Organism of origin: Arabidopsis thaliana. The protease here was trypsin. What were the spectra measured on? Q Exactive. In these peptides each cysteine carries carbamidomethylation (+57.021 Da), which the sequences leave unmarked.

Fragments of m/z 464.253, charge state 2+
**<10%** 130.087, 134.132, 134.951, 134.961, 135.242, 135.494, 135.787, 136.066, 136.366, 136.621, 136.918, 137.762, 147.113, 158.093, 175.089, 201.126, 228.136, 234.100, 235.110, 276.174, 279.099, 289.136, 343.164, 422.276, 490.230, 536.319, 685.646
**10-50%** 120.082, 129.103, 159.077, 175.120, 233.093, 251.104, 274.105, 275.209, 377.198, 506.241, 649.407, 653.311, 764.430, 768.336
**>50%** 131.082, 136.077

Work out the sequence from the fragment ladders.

Precursor m/z = 464.253, charge = 2+, neutral mass = 926.491 Da.

From the C-terminus, the y series, with water plus one proton (19.018) as its origin:
y1 147.113: +128.095 = K
y2 275.209: +128.096 = K
y3 422.276: +147.067 = F
y4 536.319: +114.043 = N
y5 649.407: +113.088 = L/I
y6 764.430: +115.023 = D
From the final y ion to the whole peptide (MH+): 163.07 = Y

Calculated mass 926.486 Da; matched peptide YDLNFKK. The ladders do not distinguish L from I.

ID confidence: 99%
Fragment matches:
- immonium Y, 136.08
- y1-H2O, 129.10
- y6, 764.43
- y5, 649.41
- immonium F, 120.08
- a2, 251.10
- y2, 275.21
- int(DLN), 343.16
- y4, 536.32
- y1, 147.11
- y1-NH3, 130.09
- b2, 279.10
- y3, 422.28
- int(DLNF), 490.23